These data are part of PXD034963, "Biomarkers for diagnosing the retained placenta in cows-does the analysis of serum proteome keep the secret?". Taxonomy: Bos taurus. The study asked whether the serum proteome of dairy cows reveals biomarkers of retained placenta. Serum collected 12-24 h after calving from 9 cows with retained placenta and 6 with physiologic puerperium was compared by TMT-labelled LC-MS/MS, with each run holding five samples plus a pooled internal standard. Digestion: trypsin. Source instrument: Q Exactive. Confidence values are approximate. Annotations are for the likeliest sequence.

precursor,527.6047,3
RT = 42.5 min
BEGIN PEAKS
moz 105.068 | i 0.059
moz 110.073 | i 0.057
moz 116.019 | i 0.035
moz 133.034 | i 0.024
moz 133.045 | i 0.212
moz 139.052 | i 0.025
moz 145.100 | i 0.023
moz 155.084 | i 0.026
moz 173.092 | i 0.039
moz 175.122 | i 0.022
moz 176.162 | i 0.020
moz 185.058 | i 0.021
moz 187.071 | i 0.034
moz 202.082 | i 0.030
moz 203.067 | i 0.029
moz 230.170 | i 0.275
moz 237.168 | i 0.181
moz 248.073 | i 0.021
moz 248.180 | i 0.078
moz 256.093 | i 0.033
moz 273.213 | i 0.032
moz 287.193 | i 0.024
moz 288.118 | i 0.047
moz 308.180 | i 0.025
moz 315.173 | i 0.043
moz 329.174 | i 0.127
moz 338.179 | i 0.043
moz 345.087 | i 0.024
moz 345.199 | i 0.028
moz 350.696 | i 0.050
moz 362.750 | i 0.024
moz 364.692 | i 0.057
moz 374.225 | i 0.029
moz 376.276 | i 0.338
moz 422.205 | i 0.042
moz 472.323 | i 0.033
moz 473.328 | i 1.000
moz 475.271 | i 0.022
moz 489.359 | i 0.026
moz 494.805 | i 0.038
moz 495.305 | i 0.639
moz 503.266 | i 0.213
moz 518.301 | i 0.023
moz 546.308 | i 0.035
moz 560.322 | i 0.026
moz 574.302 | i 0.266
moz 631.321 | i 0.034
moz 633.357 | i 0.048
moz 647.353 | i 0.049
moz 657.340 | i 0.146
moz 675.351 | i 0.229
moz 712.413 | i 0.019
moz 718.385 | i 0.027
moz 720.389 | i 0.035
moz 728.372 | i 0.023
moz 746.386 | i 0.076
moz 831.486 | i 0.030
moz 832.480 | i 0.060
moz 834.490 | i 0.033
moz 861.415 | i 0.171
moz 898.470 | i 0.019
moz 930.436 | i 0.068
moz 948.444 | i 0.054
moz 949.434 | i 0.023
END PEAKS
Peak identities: 376.28 -> y1 +K(+229.16) | 473.33 -> y2 +P | 237.17 -> y2^2+ | 633.36 -> y3 +C(+57.02) | 720.39 -> y4 +S | 287.19 -> b1 +(+229.16)-G | 374.23 -> b2 +S | 503.27 -> b3 +E | 574.30 -> b4 +A | 675.35 -> b5 +T | 746.39 -> b6 +A | 861.42 -> b7 +D | 948.44 -> b8 +S | 657.34 -> b5-H2O | 728.37 -> b6-H2O | 930.44 -> b8-H2O | 475.27 -> a3 | 546.31 -> a4 | 647.35 -> a5 | 173.09 -> AT internal | 187.07 -> AD internal | 203.07 -> DS internal | 288.12 -> SEA internal | 230.17 -> intact tag
Plausible peptides: {"(+229.16)-GSEATADSC(+57.02)PK(+229.16)": "99%"}
Mods: a TMT 6/10/11-plex tag on the N-terminus, carbamidomethylation on C9 and a TMT 6/10/11-plex tag on K11
Calculated mass: 1579.7918 Da
Explained intensity: 61%
Backbone bonds with an ion: 10 of 10
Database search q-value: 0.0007
Observed mass: 1579.792 Da
Peptide ends: one end was not made by the enzyme